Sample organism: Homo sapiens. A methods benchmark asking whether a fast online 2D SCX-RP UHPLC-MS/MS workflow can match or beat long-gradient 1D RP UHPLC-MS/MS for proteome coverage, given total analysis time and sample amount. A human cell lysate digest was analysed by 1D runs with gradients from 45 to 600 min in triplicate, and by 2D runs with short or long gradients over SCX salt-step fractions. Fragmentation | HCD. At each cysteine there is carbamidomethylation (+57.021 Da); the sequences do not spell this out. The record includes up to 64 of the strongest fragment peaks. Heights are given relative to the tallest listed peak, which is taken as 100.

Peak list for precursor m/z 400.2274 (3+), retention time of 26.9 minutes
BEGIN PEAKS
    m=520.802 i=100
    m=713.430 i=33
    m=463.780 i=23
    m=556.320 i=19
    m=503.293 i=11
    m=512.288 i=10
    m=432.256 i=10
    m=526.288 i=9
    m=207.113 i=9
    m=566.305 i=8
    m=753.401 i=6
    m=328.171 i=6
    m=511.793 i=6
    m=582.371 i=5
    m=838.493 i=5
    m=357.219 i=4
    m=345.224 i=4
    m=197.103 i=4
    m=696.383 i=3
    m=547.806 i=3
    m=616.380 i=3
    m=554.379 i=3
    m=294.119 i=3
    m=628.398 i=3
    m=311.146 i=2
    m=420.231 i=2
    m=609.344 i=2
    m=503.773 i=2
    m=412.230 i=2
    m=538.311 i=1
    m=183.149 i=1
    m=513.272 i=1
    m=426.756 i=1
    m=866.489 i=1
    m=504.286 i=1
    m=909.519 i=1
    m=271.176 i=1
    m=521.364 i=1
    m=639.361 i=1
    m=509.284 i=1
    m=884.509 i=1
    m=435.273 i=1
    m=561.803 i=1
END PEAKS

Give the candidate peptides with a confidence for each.
1. SANGRPLASGIR (prob. 99%)

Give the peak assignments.
271.18 → y2-NH3
328.17 → int NGR
345.22 → y3
357.22 → y7++
426.76 → y8-NH3++
432.26 → y4
435.27 → y8++
463.78 → y9++
503.29 → y5
503.77 → b11-H2O++
511.79 → y10-H2O++
512.29 → y10-NH3++
520.80 → y10++
547.81 → y11-NH3++
556.32 → y11++
616.38 → y6
696.38 → b7
713.43 → y7
909.52 → y9-NH3

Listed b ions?
b7.

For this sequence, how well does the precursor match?
Error +2.1 ppm vs. calculated m/z 400.2265.

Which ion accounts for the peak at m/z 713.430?
The signal at m/z 713.430 corresponds to y7, namely the last 7 residues (PLASGIR), charge 1+.